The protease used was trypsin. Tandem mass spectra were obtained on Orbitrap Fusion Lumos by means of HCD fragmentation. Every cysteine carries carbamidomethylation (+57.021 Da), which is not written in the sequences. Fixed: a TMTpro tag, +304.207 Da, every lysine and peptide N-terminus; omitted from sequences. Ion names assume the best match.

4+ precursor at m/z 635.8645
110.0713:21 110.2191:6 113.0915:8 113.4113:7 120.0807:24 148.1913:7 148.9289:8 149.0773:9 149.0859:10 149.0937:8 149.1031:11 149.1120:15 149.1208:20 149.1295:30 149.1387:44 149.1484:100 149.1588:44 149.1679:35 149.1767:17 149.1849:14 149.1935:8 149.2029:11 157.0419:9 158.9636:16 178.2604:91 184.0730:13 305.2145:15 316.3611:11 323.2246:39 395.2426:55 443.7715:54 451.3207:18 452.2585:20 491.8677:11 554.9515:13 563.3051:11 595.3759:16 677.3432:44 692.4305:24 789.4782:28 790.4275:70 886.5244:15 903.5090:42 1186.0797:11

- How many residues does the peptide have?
  Number of residues: 18.

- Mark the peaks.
  451.3207 (y1 +K) | 595.3759 (y3 +GS) | 692.4305 (y4 +P) | 789.4782 (y5 +P) | 395.2426 (y5^2) | 886.5244 (y6 +P) | 443.7715 (y6^2) | 563.3051 (b2 +EE) | 677.3432 (b3 +N) | 790.4275 (b4 +I) | 903.5090 (b5 +I) | 120.0807 (Imm-F) | 305.2145 (tag ion)

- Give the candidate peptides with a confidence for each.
  EENIIYSFLGLAPPPGSK
P(correct): 99%
Alternatives: none close

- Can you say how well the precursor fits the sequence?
  Compared with the calculated m/z (635.8619), the error amounts to +4.2 ppm.

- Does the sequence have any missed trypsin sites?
  Count: 0.